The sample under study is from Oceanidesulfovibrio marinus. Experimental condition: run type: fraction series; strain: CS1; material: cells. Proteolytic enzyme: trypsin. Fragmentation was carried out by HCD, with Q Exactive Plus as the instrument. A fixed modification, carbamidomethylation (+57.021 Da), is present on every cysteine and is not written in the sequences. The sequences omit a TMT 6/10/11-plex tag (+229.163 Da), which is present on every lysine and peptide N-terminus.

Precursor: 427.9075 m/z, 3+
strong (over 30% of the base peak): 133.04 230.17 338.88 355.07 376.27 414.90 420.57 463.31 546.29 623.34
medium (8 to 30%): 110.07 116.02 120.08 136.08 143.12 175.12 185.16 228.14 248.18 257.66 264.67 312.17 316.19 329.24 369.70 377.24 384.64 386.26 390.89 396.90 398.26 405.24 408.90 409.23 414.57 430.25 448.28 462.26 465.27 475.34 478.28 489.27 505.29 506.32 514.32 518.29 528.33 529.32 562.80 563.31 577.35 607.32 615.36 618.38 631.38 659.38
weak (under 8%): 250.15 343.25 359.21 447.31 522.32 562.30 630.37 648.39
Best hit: VCGICSK - firm, 99%
PTMs: only the fixed ones | Precursor mass error: +1.6 ppm | Bond coverage: 6 of 6 | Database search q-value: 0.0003 | Protein match: NADH-quinone oxidoreductase subunit D (DQK91_08940, A0A6P1ZI24) | Taxon: Oceanidesulfovibrio marinus | Neutral mass: 1280.701 Da
Fragment annotation: 376.27 [y1 +K] | 463.31 [y2 +S] | 623.34 [y3 +C] | 312.17 [y3^2] | 329.24 [b1 +V] | 489.27 [b2 +C] | 546.29 [b3 +G] | 659.38 [b4 +I] | 518.29 [a3] | 631.38 [a4] | 133.04 [immonium C(cam)] | 230.17 [whole tag]